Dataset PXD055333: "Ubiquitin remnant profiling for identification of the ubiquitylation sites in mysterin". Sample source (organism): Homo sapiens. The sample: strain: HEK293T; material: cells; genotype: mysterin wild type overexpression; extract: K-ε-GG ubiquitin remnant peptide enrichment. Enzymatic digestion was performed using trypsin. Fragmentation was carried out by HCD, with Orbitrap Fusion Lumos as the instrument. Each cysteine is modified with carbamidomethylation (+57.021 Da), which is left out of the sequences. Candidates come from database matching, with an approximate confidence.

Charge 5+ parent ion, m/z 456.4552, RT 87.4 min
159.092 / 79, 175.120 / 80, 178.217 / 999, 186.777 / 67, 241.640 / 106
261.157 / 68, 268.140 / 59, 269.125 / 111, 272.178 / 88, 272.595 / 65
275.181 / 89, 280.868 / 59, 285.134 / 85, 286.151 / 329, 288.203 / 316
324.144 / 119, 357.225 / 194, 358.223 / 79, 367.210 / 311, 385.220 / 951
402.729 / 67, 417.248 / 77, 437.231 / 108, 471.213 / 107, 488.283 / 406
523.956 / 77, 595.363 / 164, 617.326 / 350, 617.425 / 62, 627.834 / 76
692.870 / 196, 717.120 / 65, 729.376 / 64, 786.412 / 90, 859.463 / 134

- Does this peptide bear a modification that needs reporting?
  Yes. Reportable: a diglycine remnant of ubiquitin on K12.

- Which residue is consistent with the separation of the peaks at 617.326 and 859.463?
  Gap 242.137: lysine (K) with a diglycine remnant of ubiquitin, residue mass 242.138.

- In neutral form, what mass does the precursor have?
  With 1.00728 as the proton mass, (m/z − 1.00728) × 5 = 2277.240 Da.

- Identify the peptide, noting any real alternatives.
  ERVPILWHFLQK(gg)EAELR
Certainty: secure

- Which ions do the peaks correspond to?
  immonium W 159.092
y1 175.120
b4++ 241.640
b2-H2O 268.140
b2-NH3 269.125
int. HF 285.134
b2 286.151
y2 288.203
int. WH 324.144
a3 357.225
b3-H2O 367.210
b3 385.220
y3 417.248
int. LWH 437.231
int. WHF 471.213
y4 488.283
b5 595.363
y5 617.326
y10++ 692.870
y6 859.463

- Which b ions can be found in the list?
  b2, b3, b4 and b5.

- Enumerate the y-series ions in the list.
  y1, y2, y3, y4, y5, y6 and y10.

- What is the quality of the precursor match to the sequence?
  The error is +0.6 ppm relative to the theoretical m/z of 456.4549.